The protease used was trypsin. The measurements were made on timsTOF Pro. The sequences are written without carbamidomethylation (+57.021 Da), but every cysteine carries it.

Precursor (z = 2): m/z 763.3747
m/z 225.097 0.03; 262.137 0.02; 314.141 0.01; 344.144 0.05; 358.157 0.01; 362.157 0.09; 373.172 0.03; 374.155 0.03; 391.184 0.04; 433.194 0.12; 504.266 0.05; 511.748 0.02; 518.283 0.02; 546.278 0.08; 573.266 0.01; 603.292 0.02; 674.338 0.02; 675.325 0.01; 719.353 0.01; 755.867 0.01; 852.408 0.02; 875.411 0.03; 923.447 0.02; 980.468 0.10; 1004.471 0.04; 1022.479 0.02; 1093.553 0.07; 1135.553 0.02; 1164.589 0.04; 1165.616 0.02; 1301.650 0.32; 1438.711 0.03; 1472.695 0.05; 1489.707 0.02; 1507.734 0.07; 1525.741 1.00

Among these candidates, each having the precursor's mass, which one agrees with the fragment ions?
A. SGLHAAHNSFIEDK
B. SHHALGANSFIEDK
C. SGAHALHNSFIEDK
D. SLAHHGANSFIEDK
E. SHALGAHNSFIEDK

Option B: SHHALGANSFIEDK. Matched b and y ion counts: 10 for A, 19 for B, 10 for C, 14 for D and 12 for E.

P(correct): 99%
Peak assignments: y2 = 262.137, y3 = 391.184, y4 = 504.266, y7 = 852.408, y8 = 923.447, y9 = 980.468, y10 = 1093.553, y11 = 1164.589, y12 = 1301.650, y13 = 1438.711, b2 = 225.097, b3 = 362.157, b4 = 433.194, b5 = 546.278, b7 = 674.338, b9 = 875.411, b10 = 1022.479, b10²⁺ = 511.748, b11 = 1135.553, y3-H2O = 373.172, y3-NH3 = 374.155, b3-H2O = 344.144, b10-H2O = 1004.471, a5 = 518.283, precursor = 1525.741, int IED = 358.157